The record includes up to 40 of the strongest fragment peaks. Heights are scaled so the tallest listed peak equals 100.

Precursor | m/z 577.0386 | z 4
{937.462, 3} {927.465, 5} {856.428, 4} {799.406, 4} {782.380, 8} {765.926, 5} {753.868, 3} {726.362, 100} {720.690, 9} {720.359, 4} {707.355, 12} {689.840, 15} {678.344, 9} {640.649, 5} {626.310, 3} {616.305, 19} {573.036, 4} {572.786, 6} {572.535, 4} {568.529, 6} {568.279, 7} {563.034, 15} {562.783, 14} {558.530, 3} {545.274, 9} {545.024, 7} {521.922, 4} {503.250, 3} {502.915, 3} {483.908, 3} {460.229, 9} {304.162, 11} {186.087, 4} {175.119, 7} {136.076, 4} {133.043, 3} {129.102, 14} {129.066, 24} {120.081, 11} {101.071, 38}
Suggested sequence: GAGSIREAGGAFGKREQAEEER - 0.99
Mods: none | Theoretical neutral mass: 2304.1207 Da | Precursor mass error: +2.0 ppm | Protein match: ATPase inhibitor, mitochondrial (ATP5IF1, Q9UII2)
Matched peaks: {"101.071": "a2", "120.081": "immonium F", "129.066": "b2", "175.119": "y1", "186.087": "b3", "304.162": "y2", "460.229": "y11 3+", "483.908": "y12 3+", "502.915": "y13 3+", "503.250": "y13 3+ 13C", "521.922": "y14 3+", "545.024": "y20 4+", "545.274": "y20 4+ 13C", "562.783": "y21 4+", "563.034": "y21 4+ 13C", "572.535": "p-H2O 4+", "572.786": "p-NH3 4+", "573.036": "p-NH3 4+ 13C", "616.305": "y10 2+", "640.649": "y17 3+", "678.344": "y18 3+", "689.840": "y11 2+", "707.355": "y19 3+", "726.362": "y20 3+", "753.868": "y13 2+", "782.380": "y14 2+", "799.406": "b9", "856.428": "b10", "927.465": "b11"}

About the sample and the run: The sample originates from Homo sapiens. Sample details: strain: K562; material: cytoplasmic fraction; extract: total protein; method: nanoLC-MS/MS Q Exactive Plus, data-dependent; fraction: unfractionated. The peptides result from digestion with trypsin. Fragmentation = HCD.